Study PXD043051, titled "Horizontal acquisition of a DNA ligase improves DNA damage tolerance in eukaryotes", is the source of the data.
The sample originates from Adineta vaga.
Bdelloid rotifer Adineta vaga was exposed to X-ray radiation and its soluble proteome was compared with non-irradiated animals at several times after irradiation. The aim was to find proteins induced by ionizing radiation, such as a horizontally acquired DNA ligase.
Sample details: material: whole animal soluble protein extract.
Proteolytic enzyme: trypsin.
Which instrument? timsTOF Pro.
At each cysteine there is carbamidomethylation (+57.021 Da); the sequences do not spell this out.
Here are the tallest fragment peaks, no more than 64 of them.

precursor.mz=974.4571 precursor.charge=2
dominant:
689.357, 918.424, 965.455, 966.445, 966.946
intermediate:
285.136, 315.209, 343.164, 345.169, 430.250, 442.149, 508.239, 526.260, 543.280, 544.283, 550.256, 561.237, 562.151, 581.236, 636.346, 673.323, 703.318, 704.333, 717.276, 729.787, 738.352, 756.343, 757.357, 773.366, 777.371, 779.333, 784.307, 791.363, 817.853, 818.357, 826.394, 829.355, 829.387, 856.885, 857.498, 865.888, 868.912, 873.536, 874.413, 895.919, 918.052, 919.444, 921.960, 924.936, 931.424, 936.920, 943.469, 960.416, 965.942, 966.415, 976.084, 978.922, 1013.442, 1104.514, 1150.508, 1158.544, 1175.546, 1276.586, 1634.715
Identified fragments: 689.357 y5, 918.424 y7, 1104.514 y8, 1175.546 y9, 1276.586 y10, 703.318 y11++, 1634.715 y13, 817.853 y13++, 874.413 y14++, 543.280 b5, 773.366 b7, 865.888 y14-NH3++, 526.260 b5-NH3, 756.343 b7-NH3, 826.394 b8-H2O, 1013.442 b9-NH3, 965.455 parent-H2O++, 965.942 parent-NH3++, 343.164 internal IND, 818.357 y13++ 13C, 966.445 parent-NH3++ 13C, 966.946 parent-NH3++ 13C2
Proposed peptides:
  SLINDETAWNDRQEEK, high, 99%
PTMs: none | Chemical formula: C81H126N24O32 | Theoretical neutral mass: 1946.8970 Da | Bonds covered: 8 of 15 | Neutral mass: 1946.900 Da | Residues the ladder does not order: S1-L2, N4-D5, N10-D11, R12-K16